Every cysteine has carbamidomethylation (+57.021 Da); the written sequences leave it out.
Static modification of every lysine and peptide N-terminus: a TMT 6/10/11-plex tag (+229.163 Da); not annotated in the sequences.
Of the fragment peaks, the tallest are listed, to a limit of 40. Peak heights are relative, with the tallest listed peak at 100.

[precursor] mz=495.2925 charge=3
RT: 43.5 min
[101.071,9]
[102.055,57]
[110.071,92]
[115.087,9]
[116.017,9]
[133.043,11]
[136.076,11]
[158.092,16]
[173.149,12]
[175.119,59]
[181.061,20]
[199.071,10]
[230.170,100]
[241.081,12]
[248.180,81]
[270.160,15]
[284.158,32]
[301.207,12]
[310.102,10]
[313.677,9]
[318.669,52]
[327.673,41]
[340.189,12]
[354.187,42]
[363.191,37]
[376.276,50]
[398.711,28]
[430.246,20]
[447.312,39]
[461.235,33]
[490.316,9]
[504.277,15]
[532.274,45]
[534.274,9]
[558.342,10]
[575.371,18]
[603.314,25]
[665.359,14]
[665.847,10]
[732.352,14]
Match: AEHSAALQAK
Confidence: very strong, 99%
Alternatives: n/a
Formula: C59[13C]8H112N16[15N]2O19
Precursor error: -0.2 ppm
Explained intensity: 58%
Cleavages seen: 9 of 9
Protein match: Xyloside xylosyltransferase 1 (XXYLT1, A0A8C0Z1W7)
Position in protein: 107-116
Organism: Canis lupus
Neutral mass: 1482.856 Da
Stretches of unproven order: none
Matched peaks: y1 376.276, y2 447.312, y3 575.371, b1 301.207, b2 430.246, b3++ 284.158, b4++ 327.673, b5++ 363.191, b6++ 398.711, y3-NH3 558.342, b4-H2O++ 318.669, b5-H2O++ 354.187, Imm-Q 101.071, Imm-E 102.055, Imm-H 110.071, whole tag 230.170

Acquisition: The sample was sourced from Canis lupus familiaris. CSF proteins (35 µg) reduced, alkylated, acetone-precipitated, trypsin-digested, TMT 10-plex labelled with pooled internal standard (131); nano-LC on 50 cm PepMap C18, 120 min gradient, Q Exactive Plus positive DDA Top8. The sample: material: cerebrospinal fluid; multiplexed groups: intervertebral disc herniation and healthy control, with pooled internal standard. Enzyme: trypsin. The mass spectrometer used for acquisition was Q Exactive Plus.